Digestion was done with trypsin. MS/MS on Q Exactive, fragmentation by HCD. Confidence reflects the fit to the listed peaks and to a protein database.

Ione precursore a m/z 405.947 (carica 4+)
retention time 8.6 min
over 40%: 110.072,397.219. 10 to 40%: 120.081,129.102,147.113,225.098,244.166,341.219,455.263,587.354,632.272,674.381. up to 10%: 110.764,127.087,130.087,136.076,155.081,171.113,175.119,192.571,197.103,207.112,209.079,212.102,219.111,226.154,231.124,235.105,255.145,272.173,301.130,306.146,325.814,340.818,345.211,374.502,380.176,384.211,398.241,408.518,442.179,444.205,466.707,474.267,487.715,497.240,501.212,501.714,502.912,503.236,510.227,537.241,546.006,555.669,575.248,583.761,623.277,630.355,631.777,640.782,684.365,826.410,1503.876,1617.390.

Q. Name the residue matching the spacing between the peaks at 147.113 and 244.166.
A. The observed gap, 97.053, agrees with the residue mass of proline (P), 97.053.

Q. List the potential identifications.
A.
- NDKHYHHSFGGPPK | 99%

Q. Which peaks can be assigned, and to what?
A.
immonium H 110.072
immonium F 120.081
int(GP-CO) 127.087
y(1)-H2O 129.102
y(1)-NH3 130.087
immonium Y 136.076
y(1) 147.113
int(GP) 155.081
y(3)++ 171.113
int(HS-CO) 197.103
int(GGP) 212.102
int(HS) 225.098
y(2)-H2O 226.154
y(2) 244.166
int(HY) 301.130
y(3) 341.219
y(4) 398.241
b(10)+++ 408.518
y(5) 455.263
b(7)++ 466.707
b(8)-NH3++ 501.714
y(13)+++ 502.912
b(8)++ 510.227
b(9)-NH3++ 575.248
b(9)++ 583.761
b(11)-H2O++ 631.777
b(11)-NH3++ 632.272
b(11)++ 640.782

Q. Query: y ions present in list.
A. y1, y2, y3, y4, y5 and y13.

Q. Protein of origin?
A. Alpha-2-antiplasmin isoform X1 (LOC106581172, A0ABM3DLQ9), residues 484 to 497.

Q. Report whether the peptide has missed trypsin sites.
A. 1, on the C-terminal side of K3.